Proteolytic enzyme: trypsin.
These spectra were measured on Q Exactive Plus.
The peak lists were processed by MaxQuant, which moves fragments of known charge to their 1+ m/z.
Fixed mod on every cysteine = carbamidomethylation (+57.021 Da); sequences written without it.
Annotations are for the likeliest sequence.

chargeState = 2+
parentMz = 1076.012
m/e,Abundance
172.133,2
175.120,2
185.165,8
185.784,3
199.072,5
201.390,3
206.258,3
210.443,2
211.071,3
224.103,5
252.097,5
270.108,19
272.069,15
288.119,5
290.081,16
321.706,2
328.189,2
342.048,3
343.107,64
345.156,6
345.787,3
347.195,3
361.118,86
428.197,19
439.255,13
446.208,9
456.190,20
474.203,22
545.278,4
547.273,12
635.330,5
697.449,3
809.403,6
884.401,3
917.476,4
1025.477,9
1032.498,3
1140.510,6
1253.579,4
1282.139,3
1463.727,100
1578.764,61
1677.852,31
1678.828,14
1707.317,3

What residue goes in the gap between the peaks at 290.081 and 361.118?
A difference of 71.037 is observed; it matches alanine (A), residue mass 71.037.

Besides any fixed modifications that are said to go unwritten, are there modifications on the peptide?
None.

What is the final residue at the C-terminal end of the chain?
K, lysine.

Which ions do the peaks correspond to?
- y3, 347.20
- y5, 547.27
- y7, 809.40
- y9, 1025.48
- y10, 1140.51
- y11, 1253.58
- y13, 1463.73
- y14, 1578.76
- b2, 290.08
- b3, 361.12
- b4, 474.20
- b2-H2O, 272.07
- b3-H2O, 343.11
- b4-H2O, 456.19
- a4, 446.21
- internal-IVD, 328.19
- internal-DPLL, 439.26

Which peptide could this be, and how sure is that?
ECAIVDPLLDTDYVAEEAK, probability 99%

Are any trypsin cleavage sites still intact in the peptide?
Missed sites: 0.

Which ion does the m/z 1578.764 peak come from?
m/z 1578.764 = y14; the last 14 residues (DPLLDTDYVAEEAK), charge 1+.

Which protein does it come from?
Putative hydroxyacylglutathione hydrolase (NVIE_000090, A0A060HKS9), residues 39 to 57.

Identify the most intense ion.
That peak, m/z 1463.727, is y13: the last 13 residues (PLLDTDYVAEEAK), charge 1+.